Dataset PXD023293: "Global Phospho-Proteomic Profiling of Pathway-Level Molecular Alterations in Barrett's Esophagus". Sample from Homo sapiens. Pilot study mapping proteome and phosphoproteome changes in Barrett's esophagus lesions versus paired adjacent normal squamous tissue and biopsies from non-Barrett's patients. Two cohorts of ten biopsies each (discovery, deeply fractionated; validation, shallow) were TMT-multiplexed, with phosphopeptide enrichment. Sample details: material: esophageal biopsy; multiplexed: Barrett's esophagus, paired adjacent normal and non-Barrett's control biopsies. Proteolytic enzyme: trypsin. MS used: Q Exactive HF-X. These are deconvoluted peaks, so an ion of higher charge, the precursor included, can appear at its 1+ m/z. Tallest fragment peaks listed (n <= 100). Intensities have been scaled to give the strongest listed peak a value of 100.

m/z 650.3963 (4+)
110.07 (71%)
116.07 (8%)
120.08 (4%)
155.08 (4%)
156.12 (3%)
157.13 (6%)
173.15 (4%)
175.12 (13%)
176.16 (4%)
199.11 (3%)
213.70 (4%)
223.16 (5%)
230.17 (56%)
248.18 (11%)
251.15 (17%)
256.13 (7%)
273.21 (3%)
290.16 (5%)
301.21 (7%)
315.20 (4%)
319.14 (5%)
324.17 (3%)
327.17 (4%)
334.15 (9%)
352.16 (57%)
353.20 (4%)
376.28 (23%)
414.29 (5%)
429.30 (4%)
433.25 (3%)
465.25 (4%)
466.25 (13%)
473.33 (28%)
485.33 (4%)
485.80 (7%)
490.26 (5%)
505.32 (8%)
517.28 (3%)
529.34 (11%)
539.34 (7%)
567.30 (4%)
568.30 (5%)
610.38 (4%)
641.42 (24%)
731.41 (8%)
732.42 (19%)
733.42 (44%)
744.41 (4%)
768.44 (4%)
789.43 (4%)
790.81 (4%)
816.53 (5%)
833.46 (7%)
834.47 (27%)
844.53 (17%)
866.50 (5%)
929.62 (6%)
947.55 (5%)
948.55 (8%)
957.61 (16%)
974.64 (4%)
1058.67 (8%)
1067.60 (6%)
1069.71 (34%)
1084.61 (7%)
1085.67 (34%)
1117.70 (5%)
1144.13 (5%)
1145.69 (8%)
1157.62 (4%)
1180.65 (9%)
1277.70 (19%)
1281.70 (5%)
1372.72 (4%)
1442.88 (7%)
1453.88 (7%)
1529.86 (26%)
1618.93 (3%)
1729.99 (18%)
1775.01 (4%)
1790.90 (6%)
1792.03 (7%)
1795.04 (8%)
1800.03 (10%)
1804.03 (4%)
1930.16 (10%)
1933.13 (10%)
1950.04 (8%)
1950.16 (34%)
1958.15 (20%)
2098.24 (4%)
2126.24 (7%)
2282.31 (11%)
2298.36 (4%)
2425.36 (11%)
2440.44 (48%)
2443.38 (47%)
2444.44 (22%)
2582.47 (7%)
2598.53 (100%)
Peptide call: (+229.16)-ALASEK(+229.16)SPTADAK(+229.16)PAPK(+229.16), 0.99
Modifications: a TMT 6/10/11-plex tag on the N-terminus, a TMT 6/10/11-plex tag on K6, a TMT 6/10/11-plex tag on K13 and a TMT 6/10/11-plex tag on K17; Monoisotopic mass: 2597.5564 Da; Precursor error: -0.1 ppm; Matched intensity: 22%; Bonds covered: 9 of 16; Source protein: Ladinin-1 (LAD1, O00515); Observed mass: 2597.556 Da
Peaks accounted for:
  230.17 tag ion
  273.21 a1
  301.21 b1
  376.28 y1
  414.29 b2
  473.33 y2
  485.33 b3
  641.42 y4
  1058.67 b6
  1069.71 y6
  1117.70 a7
  1145.69 b7
  1453.88 y10
  1529.86 b11
  1930.16 a13
  1958.15 b13
  2098.24 a15
  2126.24 b15
  2298.36 y16